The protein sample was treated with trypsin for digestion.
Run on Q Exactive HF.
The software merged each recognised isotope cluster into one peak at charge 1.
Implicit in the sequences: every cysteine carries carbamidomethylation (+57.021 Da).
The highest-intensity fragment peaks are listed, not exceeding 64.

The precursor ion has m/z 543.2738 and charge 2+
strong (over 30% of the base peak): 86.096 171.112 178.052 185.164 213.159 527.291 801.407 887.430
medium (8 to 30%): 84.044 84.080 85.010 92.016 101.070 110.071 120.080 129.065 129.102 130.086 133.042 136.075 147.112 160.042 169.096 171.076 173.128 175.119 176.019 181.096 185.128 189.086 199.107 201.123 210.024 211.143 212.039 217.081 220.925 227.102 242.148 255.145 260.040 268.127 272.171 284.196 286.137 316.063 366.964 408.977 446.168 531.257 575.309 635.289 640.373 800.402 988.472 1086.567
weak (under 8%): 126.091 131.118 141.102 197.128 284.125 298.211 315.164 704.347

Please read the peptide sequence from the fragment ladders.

Precursor: m/z 543.2738; charge: 2+; neutral mass: 1084.533 Da.

We read the y series from the C-terminus, starting from water plus a proton (19.018):
y1 175.119: +156.101 = R
y2 272.171: +97.052 = P
y ion 527.291: +255.120 = residues left unassigned
y ion 640.373: +113.082 = L/I
y ion 800.402: +160.029 = C(+57.02)
y ion 887.430: +87.028 = S
y ion 988.472: +101.042 = T
Taking the last y ion from MH+ leaves 97.07 = P

From a start of one proton (1.007), the b ions read from the N-terminal end:
b2 199.107: +198.100 = a gap (could be P + T, in either order)
b3 286.137: +87.030 = S
b4 446.168: +160.031 = C(+57.02)

What the steps support is PTSCL<gap 255.120>PR; they leave the rest open. Mass does not tell L from I, so L stands for either.

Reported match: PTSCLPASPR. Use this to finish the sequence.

255.120: PAS, 255.122 by calculation
The whole peptide comes to 1084.534 Da, against 1084.533 measured.

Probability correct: 99%
Peaks accounted for:
mz,ion
175.119,y1
272.171,y2
527.291,y5
640.373,y6
800.402,y7
887.430,y8
988.472,y9
199.107,b2
286.137,b3
446.168,b4
255.145,y2-NH3
181.096,b2-H2O
268.127,b3-H2O
171.112,a2
86.096,immonium L/I
133.042,immonium C(cam)